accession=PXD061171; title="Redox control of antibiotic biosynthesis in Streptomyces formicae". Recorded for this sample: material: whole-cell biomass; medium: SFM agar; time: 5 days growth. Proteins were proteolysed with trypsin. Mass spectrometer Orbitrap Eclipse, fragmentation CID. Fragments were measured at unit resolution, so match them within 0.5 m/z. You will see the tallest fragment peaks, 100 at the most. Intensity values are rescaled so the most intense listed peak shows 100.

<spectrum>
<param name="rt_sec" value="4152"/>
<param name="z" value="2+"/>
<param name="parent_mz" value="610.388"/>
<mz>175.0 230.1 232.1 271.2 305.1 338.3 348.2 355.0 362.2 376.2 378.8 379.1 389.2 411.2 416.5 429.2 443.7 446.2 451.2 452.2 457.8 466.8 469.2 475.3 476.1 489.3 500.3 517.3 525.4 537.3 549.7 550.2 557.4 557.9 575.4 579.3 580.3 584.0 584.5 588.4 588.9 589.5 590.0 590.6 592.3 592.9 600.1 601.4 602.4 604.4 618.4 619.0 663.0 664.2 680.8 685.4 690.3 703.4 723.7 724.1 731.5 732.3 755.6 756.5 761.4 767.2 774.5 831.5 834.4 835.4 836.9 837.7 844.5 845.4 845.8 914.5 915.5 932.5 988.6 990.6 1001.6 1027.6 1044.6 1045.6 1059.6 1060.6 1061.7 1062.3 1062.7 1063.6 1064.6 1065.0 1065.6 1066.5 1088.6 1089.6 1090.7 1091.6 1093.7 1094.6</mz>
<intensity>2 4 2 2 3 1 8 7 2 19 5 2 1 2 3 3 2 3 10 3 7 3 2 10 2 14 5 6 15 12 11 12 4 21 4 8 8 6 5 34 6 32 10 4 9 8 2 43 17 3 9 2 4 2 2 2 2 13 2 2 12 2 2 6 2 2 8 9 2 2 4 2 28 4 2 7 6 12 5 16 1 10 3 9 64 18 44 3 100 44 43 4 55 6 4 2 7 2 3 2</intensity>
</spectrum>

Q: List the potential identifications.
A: {"(tmtpro)-ALLTAGTLR": 0.99}

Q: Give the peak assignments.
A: a1 at 348.2 | b1 at 376.2 | y3 at 389.2 | y4-NH3 at 429.2 | y4 at 446.2 | b2 at 489.3 | y5-NH3 at 500.3 | y5 at 517.3 | b3-H2O at 584.5 | p-H2O^2 at 601.4 | b3 at 602.4 | y6 at 618.4 | b4-H2O at 685.4 | b4 at 703.4 | y7 at 731.5 | y7 M+1 at 732.3 | b5-H2O at 756.5 | b5 at 774.5 | b6 at 831.5 | y8 at 844.5 | y8 M+1 at 845.4 | b7-H2O at 914.5 | b7 at 932.5 | b8-H2O at 1027.6 | b8 at 1045.6

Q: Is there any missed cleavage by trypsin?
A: None were missed.

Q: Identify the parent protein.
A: long-chain-fatty-acyl-CoA reductase (KY5_8106c, A0A291QNK7), residues 425 to 433.

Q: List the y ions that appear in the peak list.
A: y3, y4, y5, y6, y7 and y8.

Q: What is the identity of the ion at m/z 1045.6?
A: m/z 1045.6, ion b8, the first 8 residues (ALLTAGTL), charge 1+.